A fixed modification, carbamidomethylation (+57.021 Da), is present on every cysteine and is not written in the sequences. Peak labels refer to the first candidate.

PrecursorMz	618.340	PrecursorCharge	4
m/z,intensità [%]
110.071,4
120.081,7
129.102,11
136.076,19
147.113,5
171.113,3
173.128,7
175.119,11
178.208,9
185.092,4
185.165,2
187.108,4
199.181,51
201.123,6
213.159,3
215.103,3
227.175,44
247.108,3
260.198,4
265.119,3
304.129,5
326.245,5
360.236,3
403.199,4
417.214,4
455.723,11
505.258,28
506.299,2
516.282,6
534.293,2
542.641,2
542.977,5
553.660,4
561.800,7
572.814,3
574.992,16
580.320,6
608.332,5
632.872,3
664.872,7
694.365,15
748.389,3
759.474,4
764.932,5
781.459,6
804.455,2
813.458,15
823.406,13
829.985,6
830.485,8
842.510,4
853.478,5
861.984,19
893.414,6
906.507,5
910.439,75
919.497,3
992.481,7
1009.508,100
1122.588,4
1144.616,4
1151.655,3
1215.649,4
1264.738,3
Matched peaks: 175.119 y1; 759.474 y6; 906.507 y7; 1144.616 y9; 572.814 y9(2+); 1215.649 y10; 608.332 y10(2+); 664.872 y11(2+); 764.932 y13(2+); 813.458 y14(2+); 542.641 y14(3+); 861.984 y15(2+); 574.992 y15(3+); 919.497 y16(2+); 171.113 b2; 534.293 b5; 748.389 b7; 842.510 y7-CH4SO; 1151.655 y10-CH4SO; 1264.738 y11-CH4SO; 632.872 y11-CH4SO(2+); 781.459 y14-CH4SO(2+); 804.455 y14-H2O(2+); 829.985 y15-CH4SO(2+); 853.478 y15-NH3(2+); 417.214 b4-H2O; 516.282 b5-H2O; 506.299 a5; 110.071 H immonium; 136.076 Y immonium; 830.485 y15-CH4SO(2+)+i
Proposed peptide: LGYTVVDPPSIIATHM[Oxidation]TELIKR
Estimated confidence: 99%
Modifications: oxidation on M16; Molecular formula: C111H184N28O33S; Calculated monoisotopic mass: 2469.3301 Da; Share of listed intensity explained: 29%; Residues whose order the peaks leave open: L1-G2, Y3-V5, S10-I11, T14-H15, T17-K21

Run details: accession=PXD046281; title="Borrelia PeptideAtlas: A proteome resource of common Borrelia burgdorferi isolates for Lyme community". Sample species: Borreliella burgdorferi. Conditions of this sample: run type: fraction series; strain: B31-5A4; extract: total proteome, high pH reversed-phase fractionation; fraction: fraction 3.